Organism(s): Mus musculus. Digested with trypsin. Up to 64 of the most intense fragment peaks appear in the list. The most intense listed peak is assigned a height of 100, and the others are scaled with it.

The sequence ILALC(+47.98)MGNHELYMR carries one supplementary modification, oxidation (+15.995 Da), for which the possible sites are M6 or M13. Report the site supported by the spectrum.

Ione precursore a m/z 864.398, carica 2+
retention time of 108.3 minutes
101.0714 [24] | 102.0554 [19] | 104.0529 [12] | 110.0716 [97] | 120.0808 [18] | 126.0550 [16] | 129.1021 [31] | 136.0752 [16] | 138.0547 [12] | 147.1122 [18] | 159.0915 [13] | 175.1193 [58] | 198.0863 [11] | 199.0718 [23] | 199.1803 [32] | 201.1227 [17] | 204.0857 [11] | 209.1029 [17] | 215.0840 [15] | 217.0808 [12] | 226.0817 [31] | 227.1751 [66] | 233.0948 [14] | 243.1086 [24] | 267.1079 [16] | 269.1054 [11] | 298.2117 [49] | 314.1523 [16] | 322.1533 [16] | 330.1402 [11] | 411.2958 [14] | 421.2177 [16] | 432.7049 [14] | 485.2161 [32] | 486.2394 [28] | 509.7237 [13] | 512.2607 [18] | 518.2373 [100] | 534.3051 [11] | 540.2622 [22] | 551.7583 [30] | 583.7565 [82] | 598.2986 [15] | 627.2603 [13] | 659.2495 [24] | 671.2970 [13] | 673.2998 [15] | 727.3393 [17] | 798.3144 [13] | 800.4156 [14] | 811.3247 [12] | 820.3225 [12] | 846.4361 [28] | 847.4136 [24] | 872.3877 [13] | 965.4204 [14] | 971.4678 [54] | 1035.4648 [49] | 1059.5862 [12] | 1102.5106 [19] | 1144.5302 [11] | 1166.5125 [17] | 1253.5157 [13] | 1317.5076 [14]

M13 fits y3 at 485.2161, y8++ at 518.2373 and y8 at 1035.4648; the alternative, M6, fails to. The modification sits at M13, so the peptide is ILALC(+47.98)MGNHELYM(+15.99)R.

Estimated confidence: 90%
Fragment assignments:
Imm-E: 102.0554
Imm-M: 104.0529
Imm-H: 110.0716
Imm-Y: 136.0752
y1: 175.1193
a2: 199.1803
b2: 227.1751
internal HE: 267.1079
b3: 298.2117
y2: 322.1533
b4: 411.2958
y3-CH4SO: 421.2177
y3: 485.2161
y8-CH4SO++: 486.2394
y8-NH3++: 509.7237
y8++: 518.2373
y4-CH4SO: 534.3051
y9-CH4SO++: 551.7583
y9++: 583.7565
y4: 598.2986
y10++: 659.2495
y5: 727.3393
y8-CH4SO: 971.4678
y8: 1035.4648
y9-CH4SO: 1102.5106
y9: 1166.5125
y10: 1317.5076